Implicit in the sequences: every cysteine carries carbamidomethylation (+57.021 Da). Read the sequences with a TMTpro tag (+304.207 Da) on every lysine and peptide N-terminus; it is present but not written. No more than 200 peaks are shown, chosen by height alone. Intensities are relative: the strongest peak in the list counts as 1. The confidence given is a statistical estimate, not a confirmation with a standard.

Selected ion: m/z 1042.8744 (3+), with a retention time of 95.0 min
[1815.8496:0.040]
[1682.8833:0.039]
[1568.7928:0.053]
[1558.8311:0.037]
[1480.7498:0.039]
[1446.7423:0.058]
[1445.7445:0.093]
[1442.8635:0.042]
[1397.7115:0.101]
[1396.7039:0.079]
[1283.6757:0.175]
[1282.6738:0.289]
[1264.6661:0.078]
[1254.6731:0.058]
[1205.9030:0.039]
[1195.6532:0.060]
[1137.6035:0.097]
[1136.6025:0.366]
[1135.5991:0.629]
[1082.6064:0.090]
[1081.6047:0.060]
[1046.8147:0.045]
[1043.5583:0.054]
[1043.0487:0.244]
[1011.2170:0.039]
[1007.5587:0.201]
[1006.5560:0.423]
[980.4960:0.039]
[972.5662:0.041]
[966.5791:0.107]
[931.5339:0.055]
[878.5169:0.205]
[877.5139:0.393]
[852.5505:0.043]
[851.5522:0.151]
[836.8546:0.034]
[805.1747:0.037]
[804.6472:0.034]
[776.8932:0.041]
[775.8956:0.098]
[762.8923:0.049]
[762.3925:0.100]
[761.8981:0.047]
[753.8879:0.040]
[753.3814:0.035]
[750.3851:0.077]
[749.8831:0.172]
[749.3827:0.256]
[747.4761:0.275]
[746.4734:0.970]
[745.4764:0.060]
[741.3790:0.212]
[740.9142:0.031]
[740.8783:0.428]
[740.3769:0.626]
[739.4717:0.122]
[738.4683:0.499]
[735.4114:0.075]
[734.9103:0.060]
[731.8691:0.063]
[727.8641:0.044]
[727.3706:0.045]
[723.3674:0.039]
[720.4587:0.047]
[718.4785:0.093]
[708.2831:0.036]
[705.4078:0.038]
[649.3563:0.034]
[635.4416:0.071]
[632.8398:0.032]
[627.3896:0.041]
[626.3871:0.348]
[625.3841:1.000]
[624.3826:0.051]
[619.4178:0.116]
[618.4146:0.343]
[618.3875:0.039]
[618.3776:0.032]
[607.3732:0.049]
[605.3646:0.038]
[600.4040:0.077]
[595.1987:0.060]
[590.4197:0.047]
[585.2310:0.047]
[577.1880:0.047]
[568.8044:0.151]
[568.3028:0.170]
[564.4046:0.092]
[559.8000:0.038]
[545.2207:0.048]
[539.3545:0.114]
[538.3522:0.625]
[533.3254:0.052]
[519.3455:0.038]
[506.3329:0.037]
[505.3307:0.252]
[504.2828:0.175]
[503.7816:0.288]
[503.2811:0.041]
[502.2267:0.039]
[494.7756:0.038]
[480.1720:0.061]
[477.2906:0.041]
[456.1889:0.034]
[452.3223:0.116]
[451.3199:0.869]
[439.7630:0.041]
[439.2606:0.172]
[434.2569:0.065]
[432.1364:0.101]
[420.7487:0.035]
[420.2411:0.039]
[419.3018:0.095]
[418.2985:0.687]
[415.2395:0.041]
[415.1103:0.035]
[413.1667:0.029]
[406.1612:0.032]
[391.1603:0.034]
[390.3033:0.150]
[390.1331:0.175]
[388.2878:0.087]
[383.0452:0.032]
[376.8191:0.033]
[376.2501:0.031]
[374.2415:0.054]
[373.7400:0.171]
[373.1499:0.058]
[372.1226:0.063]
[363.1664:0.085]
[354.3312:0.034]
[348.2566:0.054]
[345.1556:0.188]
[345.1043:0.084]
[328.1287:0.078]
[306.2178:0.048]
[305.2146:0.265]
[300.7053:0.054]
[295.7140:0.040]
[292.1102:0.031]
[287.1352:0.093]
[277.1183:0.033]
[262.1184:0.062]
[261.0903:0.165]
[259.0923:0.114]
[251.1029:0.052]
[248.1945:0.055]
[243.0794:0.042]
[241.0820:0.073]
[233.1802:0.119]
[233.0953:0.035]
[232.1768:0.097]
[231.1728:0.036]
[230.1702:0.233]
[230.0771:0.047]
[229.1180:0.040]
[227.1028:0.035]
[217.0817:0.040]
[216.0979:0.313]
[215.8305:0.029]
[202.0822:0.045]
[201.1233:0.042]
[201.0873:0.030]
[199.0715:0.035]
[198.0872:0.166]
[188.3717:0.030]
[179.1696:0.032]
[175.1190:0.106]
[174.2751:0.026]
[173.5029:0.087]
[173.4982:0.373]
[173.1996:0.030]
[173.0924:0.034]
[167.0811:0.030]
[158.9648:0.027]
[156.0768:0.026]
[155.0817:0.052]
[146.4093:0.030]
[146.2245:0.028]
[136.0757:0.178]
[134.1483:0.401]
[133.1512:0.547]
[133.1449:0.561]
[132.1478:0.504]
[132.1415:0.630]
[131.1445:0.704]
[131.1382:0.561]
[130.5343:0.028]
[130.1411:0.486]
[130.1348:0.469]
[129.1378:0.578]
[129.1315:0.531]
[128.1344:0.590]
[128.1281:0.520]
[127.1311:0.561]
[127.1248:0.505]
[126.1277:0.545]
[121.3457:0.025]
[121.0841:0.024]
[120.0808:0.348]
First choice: ISLQMEEFNTAIYSNDDLLSSK (confidence 0.99)
Mods: only the fixed ones; Monoisotopic mass: 3125.6088 Da; Intensity explained: 74%; Bond coverage: 19 of 21; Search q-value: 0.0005; Species: Rattus norvegicus
Explained peaks:
120.0808 → F immonium
121.0841 → F immonium M+1
126.1277 → reporter ion
127.1248 → reporter ion
127.1311 → reporter ion
128.1281 → reporter ion
128.1344 → reporter ion
129.1315 → reporter ion
129.1378 → reporter ion
130.1348 → reporter ion
130.1411 → reporter ion
131.1382 → reporter ion
131.1445 → reporter ion
132.1415 → reporter ion
132.1478 → reporter ion
133.1449 → reporter ion
133.1512 → reporter ion
134.1483 → reporter ion
136.0757 → Y immonium
155.0817 → internal-TA-H2O
173.0924 → internal-TA
198.0872 → internal-NT-H2O
201.1233 → internal-SL
202.0822 → internal-SN
216.0979 → internal-NT
229.1180 → internal-DL
230.0771 → internal-ND
233.0953 → internal-ME-CO
241.0820 → internal-EE-H2O
243.0794 → internal-ME-H2O
251.1029 → internal-YS
259.0923 → internal-EE
261.0903 → internal-ME
262.1184 → internal-FN
277.1183 → internal-EF
287.1352 → internal-NTA
305.2146 → cleaved tag
306.2178 → cleaved tag M+1
345.1043 → internal-NDD
345.1556 → internal-FNT-H2O
363.1664 → internal-FNT
372.1226 → internal-MEE-H2O
373.1499 → internal-EFN-H2O
390.1331 → internal-MEE
390.3033 → a1
391.1603 → internal-EFN
406.1612 → internal-EEF
418.2985 → b1
419.3018 → b1 M+1
432.1364 → internal-SNDD
451.3199 → y1
452.3223 → y1 M+1
480.1720 → internal-YSND
505.3307 → b2
506.3329 → b2 M+1
538.3522 → y2
539.3545 → y2 M+1
590.4197 → a3
600.4040 → b3-H2O
607.3732 → y3-H2O
618.4146 → b3
619.4178 → b3 M+1
625.3841 → y3
626.3871 → y3 M+1
627.3896 → y3 M+2
632.8398 → y9-H2O++
718.4785 → a4
720.4587 → y4-H2O
738.4683 → y4
739.4717 → y4 M+1
746.4734 → b4
747.4761 → b4 M+1
851.5522 → y5
852.5505 → y5 M+1
877.5139 → b5
878.5169 → b5 M+1
966.5791 → y6
1006.5560 → b6
1007.5587 → b6 M+1
1081.6047 → y7
1135.5991 → b7
1136.6025 → b7 M+1
1137.6035 → b7 M+2
1195.6532 → y8
1254.6731 → a8
1264.6661 → b8-H2O
1282.6738 → b8
1283.6757 → b8 M+1
1396.7039 → b9
1397.7115 → b9 M+1
1445.7445 → y10
1446.7423 → y10 M+1
1558.8311 → y11
1568.7928 → b11

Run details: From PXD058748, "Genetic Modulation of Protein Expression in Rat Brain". The specimen is from Rattus norvegicus. Recorded for this sample: material: whole brain. The proteins had been digested by trypsin. Mass spectrometer Orbitrap Fusion, fragmentation HCD.